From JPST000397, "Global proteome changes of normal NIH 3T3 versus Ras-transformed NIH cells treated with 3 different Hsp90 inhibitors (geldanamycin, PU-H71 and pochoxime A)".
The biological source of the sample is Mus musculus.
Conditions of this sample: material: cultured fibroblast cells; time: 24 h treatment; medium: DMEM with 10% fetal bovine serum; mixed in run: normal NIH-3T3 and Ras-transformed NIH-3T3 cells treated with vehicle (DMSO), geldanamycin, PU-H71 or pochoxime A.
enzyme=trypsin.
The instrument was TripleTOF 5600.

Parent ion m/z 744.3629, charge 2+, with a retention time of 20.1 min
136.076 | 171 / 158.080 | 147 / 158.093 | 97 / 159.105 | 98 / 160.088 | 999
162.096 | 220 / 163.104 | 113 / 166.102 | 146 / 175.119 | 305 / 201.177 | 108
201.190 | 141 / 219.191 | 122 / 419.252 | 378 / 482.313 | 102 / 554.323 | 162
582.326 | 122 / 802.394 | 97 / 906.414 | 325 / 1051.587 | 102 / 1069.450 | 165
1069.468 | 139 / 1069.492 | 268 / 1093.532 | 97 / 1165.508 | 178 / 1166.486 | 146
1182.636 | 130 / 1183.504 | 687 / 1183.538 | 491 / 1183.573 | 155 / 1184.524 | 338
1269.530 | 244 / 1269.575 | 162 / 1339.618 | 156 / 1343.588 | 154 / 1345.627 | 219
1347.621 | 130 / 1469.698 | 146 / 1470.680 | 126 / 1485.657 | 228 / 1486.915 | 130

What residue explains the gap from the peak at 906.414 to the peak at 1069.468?
A residue mass of 163.063, that of tyrosine (Y), matches the observed gap of 163.054.

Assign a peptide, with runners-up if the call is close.
[iTRAQ8plex]-NYYGYQGYR 0.99

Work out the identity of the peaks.
136.076 = Y immonium; 158.093 = y1-NH3; 175.119 = y1; 419.252 = b1; 554.323 = a2; 582.326 = b2; 802.394 = b4; 906.414 = y7; 1069.468 = y8; 1093.532 = b6

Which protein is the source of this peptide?
Heterogeneous nuclear ribonucleoprotein U-like protein 2 (Hnrnpul2, Q00PI9), residues 737 to 745.

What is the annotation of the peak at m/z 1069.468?
mz=1069.468; ion=y8; description=the last 8 residues (YYGYQGYR), charge 1+